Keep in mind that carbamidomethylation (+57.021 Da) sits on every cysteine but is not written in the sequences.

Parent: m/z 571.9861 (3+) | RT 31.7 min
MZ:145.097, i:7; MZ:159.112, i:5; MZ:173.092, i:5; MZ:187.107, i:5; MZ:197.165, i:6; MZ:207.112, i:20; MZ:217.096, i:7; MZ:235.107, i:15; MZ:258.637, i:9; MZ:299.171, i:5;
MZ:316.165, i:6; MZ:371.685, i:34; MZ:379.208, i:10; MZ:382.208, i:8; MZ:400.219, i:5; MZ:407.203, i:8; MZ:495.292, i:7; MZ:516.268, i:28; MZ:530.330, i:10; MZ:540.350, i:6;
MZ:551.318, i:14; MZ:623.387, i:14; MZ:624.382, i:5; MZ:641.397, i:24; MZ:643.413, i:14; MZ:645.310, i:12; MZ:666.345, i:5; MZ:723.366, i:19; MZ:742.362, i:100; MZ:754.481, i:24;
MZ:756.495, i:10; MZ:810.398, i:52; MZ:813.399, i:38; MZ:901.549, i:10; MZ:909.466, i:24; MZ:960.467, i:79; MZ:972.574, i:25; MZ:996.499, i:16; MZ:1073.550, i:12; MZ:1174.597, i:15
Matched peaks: 258.637 is y4²⁺, 299.171 is internal AVQ, 316.165 is internal FAP, 371.685 is y6²⁺, 379.208 is y3, 400.219 is internal AVQT, 407.203 is y7²⁺, 516.268 is y4, 540.350 is b5, 623.387 is b6-H2O, 641.397 is b6, 645.310 is y5, 742.362 is y6, 754.481 is b7, 813.399 is y7, 901.549 is b8, 960.467 is y8, 1073.550 is y9, 1174.597 is y10
Leading candidate: KIAVQTIFAPEHGFR (99%)
Formula: C80H124N22O20
Theoretical neutral mass: 1712.9362 Da
Error: +0.1 ppm
Matched intensity: 61%
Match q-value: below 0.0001
Protein: Uncharacterized conserved protein UCP016719 (Fjoh_4816, A5FAF7)
Taxon: Flavobacterium johnsoniae
Order taken from the database: K1-Q5, G13-R15

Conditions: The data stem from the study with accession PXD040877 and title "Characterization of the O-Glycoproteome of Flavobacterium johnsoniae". Sample: Flavobacterium johnsoniae UW101. Recorded for this sample: strain: UW101; extract: SDS-PAGE gel bands, trypsin digest. Digestion enzyme: trypsin. The data come from Orbitrap Fusion Lumos.